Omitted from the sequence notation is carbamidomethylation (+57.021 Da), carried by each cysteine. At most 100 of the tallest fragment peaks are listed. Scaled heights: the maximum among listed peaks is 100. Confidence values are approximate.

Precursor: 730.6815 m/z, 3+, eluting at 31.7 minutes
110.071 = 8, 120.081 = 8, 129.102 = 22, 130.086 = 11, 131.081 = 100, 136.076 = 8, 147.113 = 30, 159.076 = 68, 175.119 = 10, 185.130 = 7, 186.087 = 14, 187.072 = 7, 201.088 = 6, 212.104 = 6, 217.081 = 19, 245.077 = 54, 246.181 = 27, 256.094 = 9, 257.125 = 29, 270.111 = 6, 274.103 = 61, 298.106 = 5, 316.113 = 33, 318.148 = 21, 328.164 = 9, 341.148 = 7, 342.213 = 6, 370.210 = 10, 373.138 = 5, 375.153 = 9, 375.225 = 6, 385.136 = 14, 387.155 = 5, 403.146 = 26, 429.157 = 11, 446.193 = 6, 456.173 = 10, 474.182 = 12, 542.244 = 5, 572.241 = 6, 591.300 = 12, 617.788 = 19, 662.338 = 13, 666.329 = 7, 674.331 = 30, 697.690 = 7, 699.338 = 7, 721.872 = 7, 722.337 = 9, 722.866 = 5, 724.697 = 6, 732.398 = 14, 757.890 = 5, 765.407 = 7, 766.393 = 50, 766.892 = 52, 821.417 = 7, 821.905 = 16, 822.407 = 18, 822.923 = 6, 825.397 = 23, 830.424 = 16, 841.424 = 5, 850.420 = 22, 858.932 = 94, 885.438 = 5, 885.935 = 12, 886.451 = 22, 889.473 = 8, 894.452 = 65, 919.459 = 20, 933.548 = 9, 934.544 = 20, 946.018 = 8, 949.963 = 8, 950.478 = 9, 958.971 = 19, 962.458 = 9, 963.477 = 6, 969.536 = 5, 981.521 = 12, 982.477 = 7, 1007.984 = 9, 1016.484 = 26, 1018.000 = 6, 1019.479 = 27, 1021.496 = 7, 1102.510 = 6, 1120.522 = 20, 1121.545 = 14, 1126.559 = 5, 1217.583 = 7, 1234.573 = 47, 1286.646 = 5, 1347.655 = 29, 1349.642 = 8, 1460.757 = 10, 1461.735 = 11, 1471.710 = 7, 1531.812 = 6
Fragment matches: 147.113 = y1 | 246.181 = y2 | 375.225 = y3 | 591.300 = y5 | 662.338 = y6 | 825.397 = y7 | 962.458 = y8 | 1019.479 = y9 | 1120.522 = y10 | 1234.573 = y11 | 617.788 = y11++ | 1347.655 = y12 | 674.331 = y12++ | 766.393 = y14++ | 830.424 = y15++ | 858.932 = y16++ | 894.452 = y17++ | 958.971 = y18++ | 1016.484 = y19++ | 159.076 = b2 | 274.103 = b3 | 403.146 = b4 | 474.182 = b5 | 129.102 = y1-H2O | 130.086 = y1-NH3 | 1102.510 = y10-H2O | 721.872 = y13-H2O++ | 821.417 = y15-H2O++ | 821.905 = y15-NH3++ | 850.420 = y16-NH3++ | 885.438 = y17-H2O++ | 885.935 = y17-NH3++ | 949.963 = y18-H2O++ | 256.094 = b3-H2O | 385.136 = b4-H2O | 456.173 = b5-H2O | 131.081 = a2 | 375.153 = a4 | 185.130 = AL internal | 186.087 = GQ internal | 187.072 = AD internal | 201.088 = EA internal | 217.081 = SE internal | 245.077 = DE internal | 257.125 = AGQ internal | 316.113 = ADE internal | 328.164 = AGQA internal | 370.210 = GQAL internal | 373.138 = DEAG internal | 110.071 = immonium H | 136.076 = immonium Y | 766.892 = y14++ isotope | 822.407 = y15-NH3++ isotope
Call: SADEAGQALLNTGHYASEEVK (0.99)
Chemical formula: C92H144N26O36
Calculated monoisotopic mass: 2189.0237 Da
Backbone bonds with an ion: 17 of 20

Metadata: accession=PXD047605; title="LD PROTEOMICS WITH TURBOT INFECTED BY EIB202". The sample originates from Scophthalmus maximus. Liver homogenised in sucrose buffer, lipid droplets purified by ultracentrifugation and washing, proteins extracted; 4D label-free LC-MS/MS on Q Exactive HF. Recorded for this sample: material: liver lipid droplets; time: 48 hours post-injection; treatment: PBS injection (control). The protease used was trypsin. For these measurements the instrument was Q Exactive HF and fragmentation was done by HCD.